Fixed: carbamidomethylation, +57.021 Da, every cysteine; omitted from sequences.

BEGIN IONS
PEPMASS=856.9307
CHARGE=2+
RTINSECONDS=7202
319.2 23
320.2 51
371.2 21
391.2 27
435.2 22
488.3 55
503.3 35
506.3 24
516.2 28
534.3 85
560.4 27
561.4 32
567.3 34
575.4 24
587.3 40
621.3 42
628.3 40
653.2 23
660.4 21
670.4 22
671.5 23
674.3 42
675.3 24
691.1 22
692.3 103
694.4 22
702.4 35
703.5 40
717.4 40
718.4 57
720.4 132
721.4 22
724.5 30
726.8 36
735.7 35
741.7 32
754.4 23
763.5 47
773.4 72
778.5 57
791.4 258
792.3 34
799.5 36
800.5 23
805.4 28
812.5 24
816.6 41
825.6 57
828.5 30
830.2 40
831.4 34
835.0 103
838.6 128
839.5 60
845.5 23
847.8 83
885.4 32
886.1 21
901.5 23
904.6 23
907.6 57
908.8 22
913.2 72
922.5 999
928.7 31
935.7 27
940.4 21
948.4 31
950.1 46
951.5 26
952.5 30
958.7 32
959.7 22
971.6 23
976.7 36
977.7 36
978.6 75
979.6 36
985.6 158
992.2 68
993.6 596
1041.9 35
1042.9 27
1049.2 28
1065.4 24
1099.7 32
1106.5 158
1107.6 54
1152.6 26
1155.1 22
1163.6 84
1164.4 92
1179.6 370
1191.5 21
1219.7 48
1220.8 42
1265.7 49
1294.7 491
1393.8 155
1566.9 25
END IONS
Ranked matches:
1. YGVVDWAPTYLTEAK	near certain, 99%
PTMs: none
Formula: C81H117N17O24
Calculated mass: 1711.8457 Da
Error: +0.6 ppm
Backbone bonds with an ion: 9 of 14
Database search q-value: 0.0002
Peak assignments:
* 320.2 = b3
* 391.2 = a4
* 506.3 = a5
* 516.2 = b5-H2O
* 534.3 = b5
* 561.4 = y5
* 692.3 = a6
* 702.4 = b6-H2O
* 720.4 = b6
* 721.4 = b6 13C
* 724.5 = y6
* 773.4 = b7-H2O
* 791.4 = b7
* 792.3 = b7 13C
* 847.8 = prec-H2O++
* 904.6 = y8-H2O
* 922.5 = y8
* 971.6 = b9-H2O
* 993.6 = y9
* 1152.6 = b10
* 1179.6 = y10
* 1265.7 = b11
* 1294.7 = y11
* 1393.8 = y12
* 1566.9 = b14

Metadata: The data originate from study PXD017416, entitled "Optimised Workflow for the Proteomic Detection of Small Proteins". The specimen is from Bacillus subtilis subsp. subtilis str. 168. Conditions of this sample: strain: 168 trp+; material: cells; extract: trypsin digest; method: LTQ Orbitrap Elite, CID. Digested with trypsin. Tandem mass spectra were obtained by CID. Fragment tolerance: 0.5 m/z.